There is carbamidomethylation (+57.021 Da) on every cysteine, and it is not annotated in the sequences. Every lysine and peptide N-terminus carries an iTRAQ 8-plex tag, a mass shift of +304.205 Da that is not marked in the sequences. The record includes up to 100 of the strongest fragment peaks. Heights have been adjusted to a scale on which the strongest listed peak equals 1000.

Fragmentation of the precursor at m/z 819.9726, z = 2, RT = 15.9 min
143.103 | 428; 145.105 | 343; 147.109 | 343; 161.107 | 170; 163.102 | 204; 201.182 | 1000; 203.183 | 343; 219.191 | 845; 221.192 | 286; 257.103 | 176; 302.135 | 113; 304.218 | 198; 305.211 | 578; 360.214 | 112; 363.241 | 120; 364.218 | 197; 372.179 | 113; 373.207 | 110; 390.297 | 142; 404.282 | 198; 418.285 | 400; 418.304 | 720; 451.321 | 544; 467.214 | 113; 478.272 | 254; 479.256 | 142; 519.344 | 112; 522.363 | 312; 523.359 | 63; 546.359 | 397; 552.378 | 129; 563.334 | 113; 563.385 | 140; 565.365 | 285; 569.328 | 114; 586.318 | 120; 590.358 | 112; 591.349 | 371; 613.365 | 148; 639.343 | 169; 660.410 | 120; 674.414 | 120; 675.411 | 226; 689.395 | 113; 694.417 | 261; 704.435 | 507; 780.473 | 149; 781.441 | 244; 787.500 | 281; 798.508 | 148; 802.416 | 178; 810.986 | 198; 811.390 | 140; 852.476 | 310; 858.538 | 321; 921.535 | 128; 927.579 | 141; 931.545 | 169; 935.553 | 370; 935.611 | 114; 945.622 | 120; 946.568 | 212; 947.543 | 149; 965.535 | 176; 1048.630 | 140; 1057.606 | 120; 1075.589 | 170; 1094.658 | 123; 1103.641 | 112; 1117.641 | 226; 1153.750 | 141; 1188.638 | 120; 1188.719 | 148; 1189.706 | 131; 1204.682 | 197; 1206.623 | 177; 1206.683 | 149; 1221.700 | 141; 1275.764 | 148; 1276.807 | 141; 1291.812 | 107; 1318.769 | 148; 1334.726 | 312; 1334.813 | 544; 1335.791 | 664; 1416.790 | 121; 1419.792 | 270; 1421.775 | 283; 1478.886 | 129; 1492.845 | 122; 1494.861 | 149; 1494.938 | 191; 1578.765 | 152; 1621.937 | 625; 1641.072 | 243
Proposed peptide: LQQLASENK
Confidence in the match: 99%
Modifications: only the fixed ones
Molecular formula: C57[13C]14H123N19[15N]2O22
Mass error: -15.6 ppm
Share of listed intensity explained: 18%
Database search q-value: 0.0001
Residues the ladder does not order: none
Peak labels: 451.32: y1 +K, 565.37: y2 +N, 694.42: y3 +E, 781.44: y4 +S, 852.48: y5 +A, 1221.70: y8 +QQL, 418.30: b1 +L, 546.36: b2 +Q, 674.41: b3 +Q, 787.50: b4 +L, 858.54: b5 +A, 947.54: y6-H2O, 810.99: parent-H2O++

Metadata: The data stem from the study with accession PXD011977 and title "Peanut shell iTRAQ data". Sample origin: Arachis hypogaea. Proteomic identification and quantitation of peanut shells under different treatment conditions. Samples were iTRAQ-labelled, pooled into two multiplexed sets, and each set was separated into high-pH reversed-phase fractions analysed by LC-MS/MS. Sample conditions: run type: fraction series; material: shell; extract: high-pH reversed-phase peptide fraction; itraq channels: mixed treatment conditions. Digested with trypsin. MS/MS acquired on TripleTOF 5600.